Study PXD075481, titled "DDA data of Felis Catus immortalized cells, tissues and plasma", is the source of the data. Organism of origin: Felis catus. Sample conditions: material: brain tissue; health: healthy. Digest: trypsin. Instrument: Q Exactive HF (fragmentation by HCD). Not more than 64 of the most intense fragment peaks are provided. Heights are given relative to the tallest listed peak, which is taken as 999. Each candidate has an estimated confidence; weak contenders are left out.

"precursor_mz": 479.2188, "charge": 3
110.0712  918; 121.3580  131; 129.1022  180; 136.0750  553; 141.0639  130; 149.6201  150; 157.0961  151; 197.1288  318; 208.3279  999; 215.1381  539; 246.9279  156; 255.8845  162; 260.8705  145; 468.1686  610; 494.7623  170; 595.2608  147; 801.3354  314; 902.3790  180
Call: ELPGHTGYLSCCR
Posterior probability: 0.85
Mods: none
Molecular formula: C60H94N18O19S2
Matched intensity: 52%
Bonds covered: 3 of 12
Neutral mass: 1434.635 Da
Residues the ladder does not order: E1-H5, G7-L9, S10-R13
Fragment ions: {"Imm-H": 110.0712, "Imm-Y": 136.0750, "a2": 215.1381, "y4": 468.1686, "y7": 801.3354, "y8": 902.3790}